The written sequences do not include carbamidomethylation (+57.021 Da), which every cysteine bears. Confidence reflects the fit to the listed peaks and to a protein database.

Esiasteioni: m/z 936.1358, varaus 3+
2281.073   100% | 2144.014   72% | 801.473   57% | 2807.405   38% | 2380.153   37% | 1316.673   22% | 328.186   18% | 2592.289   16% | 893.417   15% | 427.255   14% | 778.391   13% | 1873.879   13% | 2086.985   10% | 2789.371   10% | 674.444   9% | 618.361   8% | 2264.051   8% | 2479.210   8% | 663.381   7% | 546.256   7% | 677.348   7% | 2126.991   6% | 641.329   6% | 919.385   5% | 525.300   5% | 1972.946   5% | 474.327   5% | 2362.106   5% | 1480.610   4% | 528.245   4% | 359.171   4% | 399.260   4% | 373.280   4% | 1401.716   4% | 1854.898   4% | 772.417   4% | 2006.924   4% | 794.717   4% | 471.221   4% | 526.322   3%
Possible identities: {"VDLVVHGNTPVMNDVNGEDPYRIPR": "90%"}
Mods: none; Calculated monoisotopic mass: 2805.3868 Da; Bond coverage: 8 of 24; Source protein: ethanolamine-phosphate cytidylyltransferase (NEMVEDRAFT_v1g175500, A7SY83); Species: Nematostella vectensis
Identified fragments:
2281.073   100% y20 | 2144.014   72% y19 | 801.473   57% y6 | 2807.405   38% n/a | 2380.153   37% y21 | 1316.673   22% n/a | 328.186   18% b3 | 2592.289   16% y23 | 893.417   15% n/a | 427.255   14% b4 | 778.391   13% n/a | 1873.879   13% b18-NH3 | 2086.985   10% y18 | 2789.371   10% n/a | 674.444   9% n/a | 618.361   8% n/a | 2264.051   8% y20-NH3 | 2479.210   8% y22 | 663.381   7% b6 | 546.256   7% n/a | 677.348   7% n/a | 2126.991   6% y19-NH3 | 641.329   6% n/a | 919.385   5% n/a | 525.300   5% n/a | 1972.946   5% y17 | 474.327   5% n/a | 2362.106   5% n/a | 1480.610   4% n/a | 528.245   4% n/a | 359.171   4% n/a | 399.260   4% a4 | 373.280   4% n/a | 1401.716   4% n/a | 1854.898   4% n/a | 772.417   4% n/a | 2006.924   4% n/a | 794.717   4% n/a | 471.221   4% n/a | 526.322   3% b5

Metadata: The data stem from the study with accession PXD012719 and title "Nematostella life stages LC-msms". Sample from Nematostella vectensis. Digestion enzyme: trypsin. Instrument of acquisition: Q Exactive. Peaks come from MaxQuant's processed lists, in which most multiply charged fragments are given as 1+.